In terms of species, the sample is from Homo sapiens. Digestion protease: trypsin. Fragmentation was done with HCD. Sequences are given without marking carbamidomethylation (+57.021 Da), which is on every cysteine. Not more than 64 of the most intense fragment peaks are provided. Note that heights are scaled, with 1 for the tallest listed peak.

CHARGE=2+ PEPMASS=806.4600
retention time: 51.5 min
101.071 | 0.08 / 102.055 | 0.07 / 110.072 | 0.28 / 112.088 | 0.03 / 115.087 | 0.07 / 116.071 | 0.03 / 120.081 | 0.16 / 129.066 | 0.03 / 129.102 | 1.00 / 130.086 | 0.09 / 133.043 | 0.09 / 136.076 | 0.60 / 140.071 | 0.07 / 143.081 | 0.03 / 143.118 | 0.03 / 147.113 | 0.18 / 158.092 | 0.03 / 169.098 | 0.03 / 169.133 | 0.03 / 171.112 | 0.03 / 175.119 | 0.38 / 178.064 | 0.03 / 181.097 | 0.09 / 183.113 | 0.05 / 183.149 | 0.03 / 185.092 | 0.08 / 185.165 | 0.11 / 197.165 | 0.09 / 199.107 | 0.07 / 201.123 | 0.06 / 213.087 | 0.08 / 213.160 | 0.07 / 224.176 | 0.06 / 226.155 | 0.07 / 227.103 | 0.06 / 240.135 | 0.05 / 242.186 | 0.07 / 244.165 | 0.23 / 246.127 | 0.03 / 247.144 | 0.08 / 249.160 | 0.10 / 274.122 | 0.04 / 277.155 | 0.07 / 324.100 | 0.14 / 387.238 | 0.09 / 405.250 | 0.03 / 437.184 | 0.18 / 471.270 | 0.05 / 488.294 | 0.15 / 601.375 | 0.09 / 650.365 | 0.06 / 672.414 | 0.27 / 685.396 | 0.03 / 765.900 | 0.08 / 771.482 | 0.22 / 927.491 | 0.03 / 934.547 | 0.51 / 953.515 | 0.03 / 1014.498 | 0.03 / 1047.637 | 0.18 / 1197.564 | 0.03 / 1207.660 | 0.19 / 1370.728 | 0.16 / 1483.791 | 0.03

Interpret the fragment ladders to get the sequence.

The uncharged mass of the precursor at m/z 806.4600 (2+) is 1610.905 Da.

The y-ion series, read from the C-terminus, with a start of 19.018 (water plus a proton):
y1 175.119: +156.101 = R
y ion 488.294: +313.175 = a gap, left open
y ion 601.375: +113.081 = L/I
y ion 672.414: +71.039 = A
y ion 771.482: +99.068 = V
y ion 934.547: +163.065 = Y
y ion 1047.637: +113.090 = L/I
y ion 1207.660: +160.023 = C(+57.02)
y ion 1370.728: +163.068 = Y
Last y ion to whole peptide (MH+): 241.18 = maybe K + L/I; order not shown

Beginning at a proton (1.007), read the b ions from the N-terminus:
b2 242.186: +241.179 = maybe K + L/I; order not shown
b3 405.250: +163.064 = Y

Partial sequence: (241.179 Da)YCLYVAL(313.175 Da)R. Read L as L or I.

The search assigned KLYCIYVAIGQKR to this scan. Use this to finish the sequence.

- KL: calculated 241.179, observed 241.179
- GQK: calculated 313.175, observed 313.175
The peptide's calculated mass is 1610.897 Da.

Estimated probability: 99%
Peaks accounted for: 175.119 -> y1, 488.294 -> y4, 601.375 -> y5, 672.414 -> y6, 771.482 -> y7, 934.547 -> y8, 1047.637 -> y9, 1207.660 -> y10, 1370.728 -> y11, 242.186 -> b2, 405.250 -> b3, 158.092 -> y1-NH3, 471.270 -> y4-NH3, 224.176 -> b2-H2O, 387.238 -> b3-H2O, 143.118 -> int(VA-CO), 171.112 -> int(VA), 246.127 -> int(CI-CO), 249.160 -> int(LY-CO), 274.122 -> int(CI), 277.155 -> int(LY), 324.100 -> int(YC), 437.184 -> int(LYC), 101.071 -> Q immonium, 112.088 -> R-NH3 immonium, 133.043 -> C(cam) immonium, 136.076 -> Y immonium